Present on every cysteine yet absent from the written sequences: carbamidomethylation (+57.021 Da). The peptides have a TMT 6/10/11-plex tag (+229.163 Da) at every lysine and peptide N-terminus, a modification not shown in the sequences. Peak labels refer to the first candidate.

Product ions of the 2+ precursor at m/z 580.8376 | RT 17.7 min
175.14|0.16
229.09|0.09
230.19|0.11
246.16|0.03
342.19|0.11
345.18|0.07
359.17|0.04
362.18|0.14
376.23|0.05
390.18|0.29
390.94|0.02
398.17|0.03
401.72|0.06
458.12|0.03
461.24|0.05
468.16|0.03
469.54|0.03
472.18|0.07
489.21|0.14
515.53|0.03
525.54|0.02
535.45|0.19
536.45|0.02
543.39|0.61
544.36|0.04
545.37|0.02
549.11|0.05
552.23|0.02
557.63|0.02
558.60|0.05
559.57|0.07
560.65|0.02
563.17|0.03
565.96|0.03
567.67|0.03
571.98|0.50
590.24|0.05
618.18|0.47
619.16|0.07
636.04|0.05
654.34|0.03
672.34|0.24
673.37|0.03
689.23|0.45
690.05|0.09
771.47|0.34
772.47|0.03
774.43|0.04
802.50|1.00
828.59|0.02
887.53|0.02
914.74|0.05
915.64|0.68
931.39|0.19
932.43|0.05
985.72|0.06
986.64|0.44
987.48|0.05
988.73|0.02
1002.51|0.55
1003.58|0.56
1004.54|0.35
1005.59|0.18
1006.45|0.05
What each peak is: 175.14 y1 +R; 246.16 y2 +A; 359.17 y3 +L; 543.39 y5 +AL; 672.34 y6 +E; 771.47 y7 +V; 390.18 b1 +C; 489.21 b2 +V; 618.18 b3 +E; 689.23 b4 +A; 802.50 b5 +L; 915.64 b6 +L; 986.64 b7 +A; 229.09 y2-NH3; 342.19 y3-NH3; 654.34 y6-H2O; 362.18 a1; 461.24 a2; 590.24 a3; 774.43 a5; 887.53 a6; 571.98 precursor-H2O²⁺; 544.36 y5+i; 619.16 b3+i; 673.37 y6+i; 690.05 b4+i; 772.47 y7+i; 987.48 b7+i
Hits:
* CVEALLAR (prob. 99%)
Modified residues: only the fixed ones
Explained intensity: 66%
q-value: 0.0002
Protein match: DNA-binding protein RFXANK (RFXANK, O14593)
Protein positions: 205-212
Taxon: Homo sapiens
Stretches of unproven order: none

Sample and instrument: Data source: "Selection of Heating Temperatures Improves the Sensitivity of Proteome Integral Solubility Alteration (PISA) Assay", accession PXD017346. Sample from Homo sapiens. Lysates reduced (TCEP), alkylated (iodoacetamide), SP3 on-bead Lys-C/trypsin digestion, TMT labelling, pooling, high-pH reversed-phase fractionation into 24 fractions; LC-MS/MS with FAIMS on Orbitrap Fusion. Recorded for this sample: material: cell line lysate. The proteins were cleaved with trypsin. These are CID spectra acquired on Orbitrap Fusion. MS2 resolution: low (0.5 m/z tolerance).